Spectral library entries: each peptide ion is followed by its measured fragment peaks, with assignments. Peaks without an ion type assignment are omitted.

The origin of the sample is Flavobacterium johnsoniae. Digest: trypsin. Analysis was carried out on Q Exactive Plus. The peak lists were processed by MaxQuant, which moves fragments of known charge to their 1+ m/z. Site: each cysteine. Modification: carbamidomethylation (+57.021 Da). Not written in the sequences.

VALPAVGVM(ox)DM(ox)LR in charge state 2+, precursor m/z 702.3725
143.1178 16 a2
171.1126 32 b2
175.1191 7 y1
228.1337 4 int. AVG
268.1652 14 int. PAV
282.1793 2 int. ALP
284.1970 4 b3
325.1858 5 int. PAVG
424.2548 2 int. PAVGV
435.2361 4 y3
476.7311 6 y8(2+)
550.2679 3 y4
697.2964 8 y5
732.3636 2 y6-CH4SO
789.3889 26 y7-CH4SO
796.3665 2 y6
853.3901 41 y7
888.4575 8 y8-CH4SO
935.4200 2 y8-NH3
952.4543 21 y8
1023.4887 10 y9
1056.5496 60 y10-CH4SO
1120.5483 100 y10
1233.6226 8 y11
ID confidence: secure, 99%

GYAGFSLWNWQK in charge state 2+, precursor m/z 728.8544
101.0715 4 Imm-Q
120.0810 53 Imm-F
129.0661 3 int. AG
129.1026 11 y1-H2O
130.0860 6 y1-NH3
136.0757 40 Imm-Y
147.1128 12 y1
159.0918 6 Imm-W
183.1132 3 int. SL-H2O
193.0972 100 a2
201.1234 6 int. SL
221.0918 29 b2
235.1075 2 int. YA
257.1608 3 y2-H2O
258.1437 7 y2-NH3
275.1711 5 y2
292.1288 12 b3
301.1269 4 int. WN
349.1512 4 b4
461.2487 14 y3
558.2673 2 y4-NH3
575.2918 16 y4
744.3538 2 y5-NH3
761.3712 30 y5
874.4599 16 y6
944.4518 5 y7-NH3
961.4860 36 y7
1108.5673 5 y8
1148.5487 6 y9-NH3
1165.5760 23 y9
1236.6097 19 y10
ID confidence: secure, 99%